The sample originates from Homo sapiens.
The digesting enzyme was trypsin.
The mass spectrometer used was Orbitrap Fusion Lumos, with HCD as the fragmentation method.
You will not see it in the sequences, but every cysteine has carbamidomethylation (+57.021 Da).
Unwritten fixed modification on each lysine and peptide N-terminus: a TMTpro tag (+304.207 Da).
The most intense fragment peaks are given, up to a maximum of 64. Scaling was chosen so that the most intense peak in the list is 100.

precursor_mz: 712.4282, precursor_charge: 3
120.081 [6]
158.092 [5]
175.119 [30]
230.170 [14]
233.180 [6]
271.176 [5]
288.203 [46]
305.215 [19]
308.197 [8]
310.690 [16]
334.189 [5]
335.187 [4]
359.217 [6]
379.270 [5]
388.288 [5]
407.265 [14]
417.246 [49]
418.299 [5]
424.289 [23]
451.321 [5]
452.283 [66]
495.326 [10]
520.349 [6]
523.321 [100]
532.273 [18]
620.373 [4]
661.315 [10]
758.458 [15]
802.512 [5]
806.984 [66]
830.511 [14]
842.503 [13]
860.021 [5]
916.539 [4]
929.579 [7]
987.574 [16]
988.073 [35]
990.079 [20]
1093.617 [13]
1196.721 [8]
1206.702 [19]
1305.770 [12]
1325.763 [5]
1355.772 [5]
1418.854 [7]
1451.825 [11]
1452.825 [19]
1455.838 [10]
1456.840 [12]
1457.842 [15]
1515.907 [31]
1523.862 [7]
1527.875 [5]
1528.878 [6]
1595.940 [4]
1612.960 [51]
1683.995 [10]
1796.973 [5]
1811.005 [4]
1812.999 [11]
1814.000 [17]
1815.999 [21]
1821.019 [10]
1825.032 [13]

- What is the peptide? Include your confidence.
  {"FAPPLVIKEDELR": "near certain, 99%"}

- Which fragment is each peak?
  120.081 = F immonium | 158.092 = y1-NH3 | 175.119 = y1 | 271.176 = y2-NH3 | 288.203 = y2 | 305.215 = whole tag | 308.197 = int PPL | 407.265 = int PPLV | 417.246 = y3 | 424.289 = a1 | 452.283 = b1 | 495.326 = a2 | 520.349 = int PPLVI | 523.321 = b2 | 532.273 = y4 | 620.373 = b3 | 661.315 = y5 | 758.458 = y10^2 | 802.512 = b9^2 | 806.984 = y11^2 | 830.511 = b5 | 842.503 = y12^2 | 860.021 = b10^2 | 929.579 = b6 | 1093.617 = y6 | 1206.702 = y7 | 1305.770 = y8 | 1418.854 = y9 | 1515.907 = y10 | 1595.940 = y11-NH3 | 1612.960 = y11 | 1683.995 = y12

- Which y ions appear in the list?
  y1, y2, y3, y4, y5, y6, y7, y8, y9, y10, y11 and y12.

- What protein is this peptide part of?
  Ornithine aminotransferase, mitochondrial (OAT, P04181), residues 414 to 426.

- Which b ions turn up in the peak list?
  b1, b2, b3, b5, b6, b9 and b10.

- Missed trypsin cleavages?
  1 altogether: after K8.